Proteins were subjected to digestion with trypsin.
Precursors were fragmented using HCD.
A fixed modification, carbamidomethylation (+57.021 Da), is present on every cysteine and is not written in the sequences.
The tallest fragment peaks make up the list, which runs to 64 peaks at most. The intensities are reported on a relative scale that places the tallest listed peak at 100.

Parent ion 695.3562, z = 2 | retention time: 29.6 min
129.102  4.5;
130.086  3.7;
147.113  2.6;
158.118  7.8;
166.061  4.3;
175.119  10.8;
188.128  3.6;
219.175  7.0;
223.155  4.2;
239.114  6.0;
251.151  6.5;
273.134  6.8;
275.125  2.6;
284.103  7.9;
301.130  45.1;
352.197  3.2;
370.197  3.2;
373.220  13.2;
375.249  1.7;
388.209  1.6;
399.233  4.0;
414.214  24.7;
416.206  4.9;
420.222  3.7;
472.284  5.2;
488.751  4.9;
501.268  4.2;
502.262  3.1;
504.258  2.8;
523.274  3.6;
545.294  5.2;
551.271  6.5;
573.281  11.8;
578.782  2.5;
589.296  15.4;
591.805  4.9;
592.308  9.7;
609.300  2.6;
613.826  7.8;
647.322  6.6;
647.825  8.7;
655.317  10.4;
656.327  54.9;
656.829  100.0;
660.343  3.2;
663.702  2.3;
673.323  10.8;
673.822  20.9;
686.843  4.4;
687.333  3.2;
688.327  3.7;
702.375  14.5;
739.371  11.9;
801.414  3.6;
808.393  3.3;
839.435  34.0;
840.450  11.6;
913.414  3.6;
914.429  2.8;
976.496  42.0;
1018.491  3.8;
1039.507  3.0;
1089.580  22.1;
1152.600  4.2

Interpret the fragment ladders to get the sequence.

Precursor m/z = 695.3562, charge = 2+, neutral mass = 1388.698 Da.

y ions, from the C-terminus, starting at water plus a proton (19.018):
y1 175.119: +156.101 = R
y3 373.220: +198.101 = possibly P + T
y4 502.262: +129.042 = E
y5 589.296: +87.034 = S
y6 702.375: +113.079 = L/I
y7 839.435: +137.060 = H
y8 976.496: +137.061 = H
y9 1089.580: +113.084 = L/I
From: last y ion; to: whole peptide (MH+); difference: 300.13 = possibly H + Y, or N + W

b series, reading in from the N-terminus, initial value a proton (1.007):
b2 301.130: +300.123 = possibly H + Y, or N + W
b3 414.214: +113.084 = L/I
b4 551.271: +137.057 = H
b5 688.327: +137.056 = H
b6 801.414: +113.087 = L/I

Reading, N- to C-terminus: [300.123 Da]LHHLSE[198.101 Da]R (unresolved stretches are given as masses). Each L may be isoleucine.

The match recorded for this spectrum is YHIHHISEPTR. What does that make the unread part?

- YH: calculated 300.122, observed 300.123
- PT: calculated 198.100, observed 198.101
Peptide mass: 1388.695 Da (calculated).

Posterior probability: 99%
Assigned peaks: y1 = 175.119; HI-CO internal = 223.155; HI internal = 251.151; a2 = 273.134; HH internal = 275.125; b2 = 301.130; y3 = 373.220; HIH internal = 388.209; b3 = 414.214; y7^2 = 420.222; y8^2 = 488.751; y4 = 502.262; a4 = 523.274; y9^2 = 545.294; b4 = 551.271; y5 = 589.296; y10^2 = 613.826; precursor-NH3^2 = 686.843; b5 = 688.327; y6 = 702.375; b6 = 801.414; y7 = 839.435; y8 = 976.496; y9 = 1089.580